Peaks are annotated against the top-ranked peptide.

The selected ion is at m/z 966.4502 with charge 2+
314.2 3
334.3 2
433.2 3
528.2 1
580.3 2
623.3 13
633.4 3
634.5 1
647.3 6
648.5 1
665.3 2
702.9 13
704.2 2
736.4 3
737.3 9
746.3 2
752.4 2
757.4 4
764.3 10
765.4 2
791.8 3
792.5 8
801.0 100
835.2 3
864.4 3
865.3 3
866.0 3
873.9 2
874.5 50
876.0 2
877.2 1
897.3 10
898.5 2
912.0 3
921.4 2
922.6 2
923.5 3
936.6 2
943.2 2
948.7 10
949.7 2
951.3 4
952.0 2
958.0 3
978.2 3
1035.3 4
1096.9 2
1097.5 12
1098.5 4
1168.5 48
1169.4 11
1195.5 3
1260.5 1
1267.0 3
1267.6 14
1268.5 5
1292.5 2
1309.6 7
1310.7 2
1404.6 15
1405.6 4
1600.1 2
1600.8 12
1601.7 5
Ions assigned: 314.2 [b3-H2O], 623.3 [y5], 647.3 [b6-H2O], 648.5 [b6-H2O M+1], 665.3 [b6], 702.9 [y12(2+)], 736.4 [a7], 737.3 [y6], 746.3 [b7-H2O], 764.3 [b7], 765.4 [b7 M+1], 791.8 [y14-H2O(2+)], 801.0 [y14(2+)], 874.5 [y15(2+)], 897.3 [y7], 898.5 [y7 M+1], 951.3 [y8-NH3], 1035.3 [b10], 1097.5 [y9], 1098.5 [y9 M+1], 1168.5 [y10], 1169.4 [y10 M+1], 1195.5 [b11], 1267.6 [y11], 1268.5 [y11 M+1], 1309.6 [b12], 1310.7 [b12 M+1], 1404.6 [y12], 1405.6 [y12 M+1], 1600.8 [y14], 1601.7 [y14 M+1]
Ranking: {"SPFPVHVAEAC(cam)NPNAC(cam)R(+6)": "99%"}
PTMs: carbamidomethylation on C11, carbamidomethylation on C16 and a heavy SILAC label on R17; Formula: C75[13C]6H124N26O25S2; Theoretical neutral mass: 1930.8874 Da; Precursor error: -0.8 ppm; Explained intensity: 81%; Cleavages seen: 9 of 16; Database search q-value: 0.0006; Species: Mus musculus; Precursor neutral mass: 1930.886 Da

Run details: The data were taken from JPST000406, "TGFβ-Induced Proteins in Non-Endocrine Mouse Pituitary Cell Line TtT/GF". The sample originates from Mus musculus. Sample details: strain: TtT/GF; material: cultured cells; silac mix: vehicle (light) and TGFβ (heavy); fraction: fraction 14. Cleaved with trypsin. MS used: LTQ Orbitrap. The fragment scans are low resolution (about ±0.5 m/z).